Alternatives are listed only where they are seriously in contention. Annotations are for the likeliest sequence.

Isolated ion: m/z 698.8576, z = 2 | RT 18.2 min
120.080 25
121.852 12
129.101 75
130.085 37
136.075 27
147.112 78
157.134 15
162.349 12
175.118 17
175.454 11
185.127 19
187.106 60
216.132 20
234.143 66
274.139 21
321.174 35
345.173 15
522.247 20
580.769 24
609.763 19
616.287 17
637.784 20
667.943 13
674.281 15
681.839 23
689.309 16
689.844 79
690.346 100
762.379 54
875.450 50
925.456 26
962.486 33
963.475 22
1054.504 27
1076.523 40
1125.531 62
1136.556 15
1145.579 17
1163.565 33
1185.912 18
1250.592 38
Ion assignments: 147.112 y_1, 234.143 y_2, 321.174 y_3, 522.247 y_5, 185.127 b_2, 762.379 b_6, 875.450 b_7, 962.486 b_8, 1076.523 b_9, 1163.565 b_10, 1250.592 b_11, 129.101 y_1-H2O, 130.085 y_1-NH3, 216.132 y_2-H2O, 157.134 a_2, 689.844 precursor-H2O++, 136.075 imm(Y), 690.346 precursor-H2O++ 13C
Likeliest peptide: LAYREELSNSSK - 99%
PTMs: none; Chemical formula: C59H97N17O22; Precursor mass error: +0.9 ppm; Intensity explained: 62%; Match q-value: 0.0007; From protein: Trimethylguanosine synthase (tgs-1, Q94013); Taxon: Caenorhabditis elegans; Order taken from the database: L1-A2, Y3-E6

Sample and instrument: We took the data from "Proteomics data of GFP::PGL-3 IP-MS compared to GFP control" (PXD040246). Sample from Caenorhabditis elegans. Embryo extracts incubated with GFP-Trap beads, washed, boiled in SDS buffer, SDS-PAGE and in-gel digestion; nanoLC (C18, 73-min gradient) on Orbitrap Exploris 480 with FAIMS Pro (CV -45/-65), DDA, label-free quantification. Experimental condition: material: embryos; treatment: heat stress (26 °C); extract: GFP-Trap immunoprecipitation. The peptides result from digestion with trypsin. MS instrument: Orbitrap Exploris 480 | fragmentation: HCD.